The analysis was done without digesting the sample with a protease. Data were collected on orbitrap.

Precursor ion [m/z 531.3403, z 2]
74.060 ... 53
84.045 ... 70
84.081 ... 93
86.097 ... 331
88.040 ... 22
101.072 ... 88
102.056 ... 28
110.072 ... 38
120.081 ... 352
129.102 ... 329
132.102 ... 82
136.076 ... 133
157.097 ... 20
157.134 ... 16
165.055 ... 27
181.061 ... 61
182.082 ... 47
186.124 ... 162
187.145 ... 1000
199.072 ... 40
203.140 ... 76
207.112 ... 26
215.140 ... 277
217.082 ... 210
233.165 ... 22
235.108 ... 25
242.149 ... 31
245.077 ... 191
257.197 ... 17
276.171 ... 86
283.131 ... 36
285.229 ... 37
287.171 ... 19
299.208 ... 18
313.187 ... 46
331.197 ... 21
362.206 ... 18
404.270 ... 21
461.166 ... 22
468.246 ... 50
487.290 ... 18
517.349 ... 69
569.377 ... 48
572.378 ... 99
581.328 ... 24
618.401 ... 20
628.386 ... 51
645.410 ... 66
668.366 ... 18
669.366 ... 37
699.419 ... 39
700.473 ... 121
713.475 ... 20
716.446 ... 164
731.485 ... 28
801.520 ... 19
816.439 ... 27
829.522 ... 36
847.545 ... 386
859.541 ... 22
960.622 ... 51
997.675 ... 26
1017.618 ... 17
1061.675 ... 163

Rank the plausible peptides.
#1 TLFKKIQAL (99%)

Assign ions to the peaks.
{"187.145": "a(2)", "847.545": "y(7)", "120.081": "immonium F", "86.097": "immonium L/I", "215.140": "b(2)", "1061.675": "prec", "700.473": "y(6)", "572.378": "y(5)", "84.081": "immonium K-NH3", "101.072": "immonium Q", "276.171": "FK internal", "132.102": "y(1)", "203.140": "y(2)", "84.045": "immonium Q-NH3", "517.349": "LFKK internal", "74.060": "a(1)", "960.622": "y(8)", "313.187": "y(3)-H2O", "242.149": "IQ internal", "731.485": "b(6)", "859.541": "b(7)", "331.197": "y(3)", "618.401": "b(5)", "713.475": "b(6)-H2O", "362.206": "b(3)", "257.197": "KK internal"}